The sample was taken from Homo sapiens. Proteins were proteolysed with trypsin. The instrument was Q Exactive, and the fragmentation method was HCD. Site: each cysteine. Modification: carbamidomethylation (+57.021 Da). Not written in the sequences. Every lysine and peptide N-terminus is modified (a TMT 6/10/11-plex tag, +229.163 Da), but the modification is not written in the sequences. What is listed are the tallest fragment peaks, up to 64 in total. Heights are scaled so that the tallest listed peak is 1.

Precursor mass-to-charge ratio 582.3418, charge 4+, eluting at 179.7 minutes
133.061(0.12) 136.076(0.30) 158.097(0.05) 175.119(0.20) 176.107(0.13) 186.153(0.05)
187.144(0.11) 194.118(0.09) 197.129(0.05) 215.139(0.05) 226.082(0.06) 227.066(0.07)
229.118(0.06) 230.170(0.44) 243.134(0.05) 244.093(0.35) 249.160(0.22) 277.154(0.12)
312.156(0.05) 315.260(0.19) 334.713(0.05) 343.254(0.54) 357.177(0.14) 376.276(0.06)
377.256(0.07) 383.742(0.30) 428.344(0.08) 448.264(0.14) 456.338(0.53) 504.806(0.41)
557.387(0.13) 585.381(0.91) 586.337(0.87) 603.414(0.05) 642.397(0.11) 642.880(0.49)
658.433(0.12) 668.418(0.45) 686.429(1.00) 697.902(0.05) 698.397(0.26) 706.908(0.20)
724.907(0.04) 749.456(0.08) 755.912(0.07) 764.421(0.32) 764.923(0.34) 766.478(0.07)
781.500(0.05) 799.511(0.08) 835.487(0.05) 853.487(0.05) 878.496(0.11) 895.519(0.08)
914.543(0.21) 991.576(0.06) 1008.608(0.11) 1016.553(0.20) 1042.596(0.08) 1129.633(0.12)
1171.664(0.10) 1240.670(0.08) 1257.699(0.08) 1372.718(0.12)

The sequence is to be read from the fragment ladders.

Converting the precursor at m/z 582.3418 (4+) to neutral mass gives 2325.338 Da.

y series (read from the C-terminus; start 19.018, water plus a proton):
y1 175.119: +156.101 = R
y3 603.414: +428.295 = maybe A + K(+229.16); order not shown
y4 766.478: +163.064 = Y
y5 895.519: +129.041 = E
y6 1008.608: +113.089 = L/I
y7 1171.664: +163.056 = Y
From the last y ion up to MH+: 1154.68 = a gap that this step does not resolve

b series, read from the N-terminus, starting from a proton (1.007):
b1 343.254: +342.247 = L/I with the terminal +229.16
b2 456.338: +113.084 = L/I
b3 585.381: +129.043 = E
b4 686.429: +101.048 = T
b5 799.511: +113.082 = L/I
b6 914.543: +115.032 = D
b7 1042.596: +128.053 = Q

Across the two ladders, b 1042.596 to the complement of y 1171.664: 113.09 = L/I

Sequence with mass gaps: LLETLDQLYLEY(428.295 Da)R. Mass does not tell L from I, so L stands for either.

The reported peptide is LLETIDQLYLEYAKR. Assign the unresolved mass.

428.295 Da is AK(tmt), whose residues add up to 428.295.
The peptide's calculated mass is 2325.335 Da.

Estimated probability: 0.99
Assignments: 686.429 = b4 | 585.381 = b3 | 586.337 = y7^2+ | 343.254 = b1 | 456.338 = b2 | 642.880 = y8^2+ | 668.418 = b4-H2O | 230.170 = cleaved tag | 504.806 = y6^2+ | 244.093 = internal DQ | 764.923 = y10^2+ isotope | 764.421 = y10^2+ | 136.076 = Imm-Y | 383.742 = y4^2+ | 698.397 = y9-NH3^2+ | 249.160 = internal LY-CO | 914.543 = b6 | 706.908 = y9^2+ | 175.119 = y1 | 315.260 = a1 | 357.177 = internal IDQ | 448.264 = y5^2+ | 557.387 = a3 | 658.433 = a4 | 277.154 = internal LY | 1008.608 = y6 | 878.496 = y5-NH3 | 187.144 = internal TI-CO | 1171.664 = y7 | 428.344 = a2 | 1042.596 = b7 | 749.456 = y4-NH3 | 799.511 = b5 | 895.519 = y5 | 755.912 = y10-NH3^2+ | 766.478 = y4 | 229.118 = internal ID | 991.576 = y6-NH3 | 603.414 = y3 | 215.139 = internal TI | 197.129 = internal TI-H2O | 781.500 = b5-H2O | 243.134 = internal LE | 697.902 = y9-H2O^2+